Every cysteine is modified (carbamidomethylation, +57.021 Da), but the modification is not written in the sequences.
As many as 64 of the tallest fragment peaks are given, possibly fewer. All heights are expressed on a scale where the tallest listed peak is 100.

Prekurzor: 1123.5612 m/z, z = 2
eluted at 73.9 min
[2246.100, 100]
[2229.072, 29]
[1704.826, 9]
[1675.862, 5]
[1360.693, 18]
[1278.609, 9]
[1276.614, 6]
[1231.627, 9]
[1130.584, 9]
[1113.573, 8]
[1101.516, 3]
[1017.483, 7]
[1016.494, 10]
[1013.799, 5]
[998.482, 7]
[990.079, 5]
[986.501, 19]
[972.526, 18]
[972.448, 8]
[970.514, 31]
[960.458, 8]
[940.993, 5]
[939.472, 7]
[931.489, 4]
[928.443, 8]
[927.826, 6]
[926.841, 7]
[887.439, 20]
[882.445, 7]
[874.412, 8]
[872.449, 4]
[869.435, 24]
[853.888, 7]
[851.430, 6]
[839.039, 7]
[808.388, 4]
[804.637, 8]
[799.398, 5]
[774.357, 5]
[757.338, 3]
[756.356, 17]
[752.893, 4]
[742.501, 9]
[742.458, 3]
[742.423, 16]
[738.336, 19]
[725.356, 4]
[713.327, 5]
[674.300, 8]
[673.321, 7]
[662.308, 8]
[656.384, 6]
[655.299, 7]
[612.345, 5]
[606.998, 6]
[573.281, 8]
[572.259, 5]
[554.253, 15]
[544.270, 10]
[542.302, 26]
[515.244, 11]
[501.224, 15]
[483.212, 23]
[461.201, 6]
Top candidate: GTEAAAATTIEIM(+15.99)PMSLPGNVR (0.90)
Modifications: oxidation on M13
Molecular formula: C94H160N26O33S2
Calculated monoisotopic mass: 2245.1083 Da
Error: -0.2 ppm
Neutral mass: 2245.108 Da
Peak labels:
[2246.100, 100] "?"
[2229.072, 29] "?"
[1704.826, 9] "b17"
[1675.862, 5] "?"
[1360.693, 18] "?"
[1278.609, 9] "?"
[1276.614, 6] "b13"
[1231.627, 9] "?"
[1130.584, 9] "?"
[1113.573, 8] "?"
[1101.516, 3] "?"
[1017.483, 7] "?"
[1016.494, 10] "b11"
[1013.799, 5] "?"
[998.482, 7] "b11-H2O"
[990.079, 5] "?"
[986.501, 19] "?"
[972.526, 18] "?"
[972.448, 8] "?"
[970.514, 31] "y9"
[960.458, 8] "?"
[940.993, 5] "?"
[939.472, 7] "?"
[931.489, 4] "?"
[928.443, 8] "?"
[927.826, 6] "?"
[926.841, 7] "?"
[887.439, 20] "b10"
[882.445, 7] "?"
[874.412, 8] "?"
[872.449, 4] "?"
[869.435, 24] "b10-H2O"
[853.888, 7] "?"
[851.430, 6] "?"
[839.039, 7] "?"
[808.388, 4] "?"
[804.637, 8] "?"
[799.398, 5] "?"
[774.357, 5] "b9"
[757.338, 3] "?"
[756.356, 17] "b9-H2O"
[752.893, 4] "?"
[742.501, 9] "?"
[742.458, 3] "?"
[742.423, 16] "y7"
[738.336, 19] "?"
[725.356, 4] "?"
[713.327, 5] "?"
[674.300, 8] "?"
[673.321, 7] "b8"
[662.308, 8] "?"
[656.384, 6] "?"
[655.299, 7] "b8-H2O"
[612.345, 5] "?"
[606.998, 6] "?"
[573.281, 8] "?"
[572.259, 5] "b7"
[554.253, 15] "b7-H2O"
[544.270, 10] "a7"
[542.302, 26] "y5"
[515.244, 11] "?"
[501.224, 15] "b6"
[483.212, 23] "b6-H2O"
[461.201, 6] "?"

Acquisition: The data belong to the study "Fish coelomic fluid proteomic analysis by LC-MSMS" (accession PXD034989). Protease for the digest: trypsin. Acquired on timsTOF Pro.